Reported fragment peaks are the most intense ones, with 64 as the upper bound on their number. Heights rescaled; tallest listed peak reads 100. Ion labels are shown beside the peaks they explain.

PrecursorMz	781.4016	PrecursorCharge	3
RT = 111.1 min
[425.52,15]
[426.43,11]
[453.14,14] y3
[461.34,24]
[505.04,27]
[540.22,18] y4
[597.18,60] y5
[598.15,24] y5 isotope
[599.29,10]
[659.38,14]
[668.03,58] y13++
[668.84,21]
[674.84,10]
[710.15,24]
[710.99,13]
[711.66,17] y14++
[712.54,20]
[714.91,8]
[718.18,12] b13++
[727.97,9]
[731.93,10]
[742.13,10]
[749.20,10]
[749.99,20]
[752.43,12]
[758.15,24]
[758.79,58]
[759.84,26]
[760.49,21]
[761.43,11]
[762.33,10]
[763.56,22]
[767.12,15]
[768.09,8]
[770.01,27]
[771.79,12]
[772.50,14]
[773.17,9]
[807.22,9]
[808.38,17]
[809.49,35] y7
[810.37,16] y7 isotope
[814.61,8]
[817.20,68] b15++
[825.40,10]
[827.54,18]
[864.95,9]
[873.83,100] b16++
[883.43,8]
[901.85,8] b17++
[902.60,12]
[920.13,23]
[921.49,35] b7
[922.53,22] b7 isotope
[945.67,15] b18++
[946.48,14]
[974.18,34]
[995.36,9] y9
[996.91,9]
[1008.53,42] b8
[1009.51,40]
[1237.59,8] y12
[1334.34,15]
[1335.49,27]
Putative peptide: (tmt)-EFTTAAASPGGQSVVLGSYDR
Assignment confidence: fairly confident
Elemental formula: C99[13C]4H161N26[15N]O35 | Monoisotopic mass: 2341.1753 Da | Precursor mass error: +3.3 ppm | Matched intensity: 42% | Cleavages seen: 10 of 20 | Protein match: Intraflagellar transport protein 172 homolog (Ift172, Q6VH22) | Residues: 242-262

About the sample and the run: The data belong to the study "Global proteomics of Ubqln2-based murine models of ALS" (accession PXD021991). The study covers Homo sapiens and Mus musculus. Sample details: material: hippocampus; tmt channels: Ubqln2 knockout and wild type littermates mixed; method: TMT10-plex SPS-MS3, Orbitrap Fusion; fraction: 3. Protease: trypsin. Fragmented using CID. MS2 resolution: low (0.5 m/z tolerance).